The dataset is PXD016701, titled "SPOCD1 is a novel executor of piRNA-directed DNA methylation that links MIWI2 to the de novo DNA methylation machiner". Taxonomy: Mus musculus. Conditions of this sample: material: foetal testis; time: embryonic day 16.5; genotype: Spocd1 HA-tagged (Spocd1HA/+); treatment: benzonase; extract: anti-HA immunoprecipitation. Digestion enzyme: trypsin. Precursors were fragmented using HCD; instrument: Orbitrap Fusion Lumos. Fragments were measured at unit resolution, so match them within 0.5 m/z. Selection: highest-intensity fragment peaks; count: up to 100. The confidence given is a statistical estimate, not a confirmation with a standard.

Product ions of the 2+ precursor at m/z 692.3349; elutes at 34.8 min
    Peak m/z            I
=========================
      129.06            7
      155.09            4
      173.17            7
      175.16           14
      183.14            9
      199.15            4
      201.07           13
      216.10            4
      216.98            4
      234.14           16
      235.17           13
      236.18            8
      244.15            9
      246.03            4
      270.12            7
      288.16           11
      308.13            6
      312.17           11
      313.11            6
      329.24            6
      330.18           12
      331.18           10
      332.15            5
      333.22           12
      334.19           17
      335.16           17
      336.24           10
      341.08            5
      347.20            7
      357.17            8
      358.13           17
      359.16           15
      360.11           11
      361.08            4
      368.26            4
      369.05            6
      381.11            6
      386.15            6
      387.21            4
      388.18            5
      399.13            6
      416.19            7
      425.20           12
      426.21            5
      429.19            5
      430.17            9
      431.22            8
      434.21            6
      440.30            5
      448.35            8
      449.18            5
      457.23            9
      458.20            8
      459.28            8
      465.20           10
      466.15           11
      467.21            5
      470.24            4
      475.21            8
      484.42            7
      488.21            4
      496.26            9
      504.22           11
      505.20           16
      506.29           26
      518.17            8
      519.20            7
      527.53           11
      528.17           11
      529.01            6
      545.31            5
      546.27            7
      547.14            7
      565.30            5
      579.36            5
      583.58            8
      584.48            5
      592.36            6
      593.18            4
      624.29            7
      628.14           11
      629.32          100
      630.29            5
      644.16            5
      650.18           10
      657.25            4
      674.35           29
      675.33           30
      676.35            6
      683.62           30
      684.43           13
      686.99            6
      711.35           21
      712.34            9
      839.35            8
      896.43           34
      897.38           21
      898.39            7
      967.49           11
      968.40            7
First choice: EAESAGQSQAHLR, 0.99
Formula: C55H90N20O22
Theoretical neutral mass: 1382.6539 Da
Mass error: +1.0 ppm
Matched intensity: 23%
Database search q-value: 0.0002
Protein: Inactive serine protease 35 (Prss35, Q8C0F9)
Position in protein: 209-221
Species: Mus musculus
Measured neutral mass: 1382.655 Da
Peak labels:
m/z 173.17: a2
m/z 175.16: y1
m/z 183.14: b2-H2O
m/z 201.07: b2
m/z 288.16: y2
m/z 312.17: b3-H2O
m/z 330.18: b3
m/z 399.13: b4-H2O
m/z 425.20: y3
m/z 426.21: y3 isotope
m/z 470.24: b5-H2O
m/z 488.21: b5
m/z 496.26: y4
m/z 545.31: b6
m/z 624.29: y5
m/z 711.35: y6
m/z 712.34: y6 isotope
m/z 839.35: y7
m/z 896.43: y8
m/z 897.38: y8 isotope
m/z 967.49: y9
m/z 968.40: y9 isotope